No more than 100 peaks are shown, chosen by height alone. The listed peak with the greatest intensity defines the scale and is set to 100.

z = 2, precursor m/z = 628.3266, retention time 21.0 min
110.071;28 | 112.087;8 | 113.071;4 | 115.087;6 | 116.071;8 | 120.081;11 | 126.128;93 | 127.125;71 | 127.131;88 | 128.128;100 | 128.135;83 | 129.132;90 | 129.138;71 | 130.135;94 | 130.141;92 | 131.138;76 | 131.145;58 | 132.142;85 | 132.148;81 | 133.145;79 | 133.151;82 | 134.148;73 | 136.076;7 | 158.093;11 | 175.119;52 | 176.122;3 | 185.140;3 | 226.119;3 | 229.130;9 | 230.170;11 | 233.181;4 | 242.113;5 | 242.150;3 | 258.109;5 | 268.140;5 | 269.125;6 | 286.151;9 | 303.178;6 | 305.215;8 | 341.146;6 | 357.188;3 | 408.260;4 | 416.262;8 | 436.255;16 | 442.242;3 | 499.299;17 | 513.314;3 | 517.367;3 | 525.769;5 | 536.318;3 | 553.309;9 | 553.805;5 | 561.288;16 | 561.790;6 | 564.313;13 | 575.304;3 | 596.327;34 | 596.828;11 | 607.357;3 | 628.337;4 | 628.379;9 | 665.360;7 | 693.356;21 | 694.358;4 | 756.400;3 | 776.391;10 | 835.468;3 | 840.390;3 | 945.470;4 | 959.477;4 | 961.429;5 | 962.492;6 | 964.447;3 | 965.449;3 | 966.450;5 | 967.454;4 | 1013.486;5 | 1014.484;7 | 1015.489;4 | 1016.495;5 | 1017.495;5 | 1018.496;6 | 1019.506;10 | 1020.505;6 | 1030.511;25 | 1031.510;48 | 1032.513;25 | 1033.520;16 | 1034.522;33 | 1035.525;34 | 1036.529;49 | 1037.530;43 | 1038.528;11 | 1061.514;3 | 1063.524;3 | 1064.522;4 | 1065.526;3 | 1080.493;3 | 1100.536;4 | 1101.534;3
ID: [TMTpro]-MQEM[Oxidation]LQR
ID confidence: very strong
Could also be: -
Chemical formula: C45[13C]7H91N13[15N]2O16S2 | Calculated mass: 1254.6385 Da | Matched intensity: 73% | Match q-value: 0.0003 | Protein: Septin-5 (SEPTIN5, Q99719) | Taxon: Homo sapiens | Neutral mass: 1254.639 Da
Ion assignments: 112.087 imm(R-NH3) | 126.128 reporter | 127.125 reporter | 127.131 reporter | 128.128 reporter | 128.135 reporter | 129.132 reporter | 129.138 reporter | 130.135 reporter | 130.141 reporter | 131.138 reporter | 131.145 reporter | 132.142 reporter | 132.148 reporter | 133.145 reporter | 133.151 reporter | 134.148 reporter | 158.093 y1-NH3 | 175.119 y1 | 176.122 y1 13C | 286.151 y2-NH3 | 303.178 y2 | 305.215 intact tag | 408.260 a1 | 416.262 y3 | 436.255 b1 | 499.299 y4-CH4SO | 536.318 a2 | 564.313 b2 | 596.327 prec-CH4SO^2+ | 596.828 prec-CH4SO^2+ 13C | 628.337 y5-CH4SO | 665.360 a3 | 693.356 b3 | 694.358 b3 13C | 756.400 y6-CH4SO | 776.391 b4-CH4SO | 840.390 b4 | 1063.524 b6-H2O | 1064.522 b6-H2O 13C | 1065.526 b6-H2O 13C2

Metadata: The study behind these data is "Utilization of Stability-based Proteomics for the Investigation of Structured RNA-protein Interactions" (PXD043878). Source organism: Homo sapiens. Experimental condition: strain: LNCaP; material: nuclear lysate. Digested with trypsin. Instrument = Orbitrap Exploris 480; fragmentation = HCD.